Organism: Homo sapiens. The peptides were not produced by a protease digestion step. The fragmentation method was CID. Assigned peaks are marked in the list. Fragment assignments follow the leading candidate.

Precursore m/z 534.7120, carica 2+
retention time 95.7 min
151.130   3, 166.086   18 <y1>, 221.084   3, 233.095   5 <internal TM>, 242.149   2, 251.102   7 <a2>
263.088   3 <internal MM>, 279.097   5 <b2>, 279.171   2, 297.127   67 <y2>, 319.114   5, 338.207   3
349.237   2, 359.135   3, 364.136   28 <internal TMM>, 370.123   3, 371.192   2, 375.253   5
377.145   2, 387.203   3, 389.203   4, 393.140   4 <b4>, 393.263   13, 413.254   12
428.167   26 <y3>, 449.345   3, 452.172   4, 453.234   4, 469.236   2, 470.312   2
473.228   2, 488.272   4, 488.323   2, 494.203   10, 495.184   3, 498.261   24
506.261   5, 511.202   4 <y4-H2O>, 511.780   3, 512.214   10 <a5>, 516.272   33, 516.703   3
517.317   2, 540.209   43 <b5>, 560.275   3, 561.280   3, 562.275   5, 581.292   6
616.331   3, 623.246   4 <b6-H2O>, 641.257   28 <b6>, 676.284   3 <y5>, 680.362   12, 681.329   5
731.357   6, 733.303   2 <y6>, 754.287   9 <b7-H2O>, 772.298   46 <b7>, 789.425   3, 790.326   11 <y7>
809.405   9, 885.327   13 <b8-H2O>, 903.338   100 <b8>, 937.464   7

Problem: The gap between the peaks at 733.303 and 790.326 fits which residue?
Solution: The spacing of 57.023 matches glycine (G), whose residue mass is 57.021.

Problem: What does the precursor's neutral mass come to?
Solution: Taking the proton mass 1.00728 off the m/z and then multiplying by 2 gives 1067.409 Da.

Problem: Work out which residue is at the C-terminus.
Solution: F = phenylalanine.

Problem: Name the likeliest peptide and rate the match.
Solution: DYGGFTMMF (0.99)

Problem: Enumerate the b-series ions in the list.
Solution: b2, b4, b5, b6, b7 and b8.

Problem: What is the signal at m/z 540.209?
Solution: m/z 540.209 is assigned as b5, that is, the first 5 residues (DYGGF), charge 1+.